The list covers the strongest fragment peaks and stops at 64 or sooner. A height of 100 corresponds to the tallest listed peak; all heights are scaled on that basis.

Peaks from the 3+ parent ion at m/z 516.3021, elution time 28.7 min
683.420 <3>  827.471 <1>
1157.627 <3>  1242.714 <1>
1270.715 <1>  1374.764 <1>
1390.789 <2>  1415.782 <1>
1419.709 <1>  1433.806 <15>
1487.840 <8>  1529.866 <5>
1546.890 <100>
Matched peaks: 683.420 is y6 | 827.471 is y8 | 1390.789 is y14 | 1415.782 is b14 | 1157.627 is b12-NH3 | 1270.715 is b13-NH3 | 1546.890 is parent
Potential peptides:
1) RPRGPGVGSPGRIQL (prob. 90%)
Mods: none; Molecular formula: C66H115N25O18; Matched intensity: 78%; Source protein: Rho guanine nucleotide exchange factor 25 (ARHGEF25, Q86VW2); Location: 493-507; Precursor neutral mass: 1545.884 Da

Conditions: Sample organism: Homo sapiens. Recorded for this sample: strain: C1R.B*07:02; material: B-lymphoblastoid cells; genotype: transfected with HLA-B*07:02; treatment: uninfected; extract: HLA class I peptides immunopurified with W6/32 antibody; fraction: pool 7. The peptides under study were measured in the absence of a protease digestion step. Instrument = Q Exactive.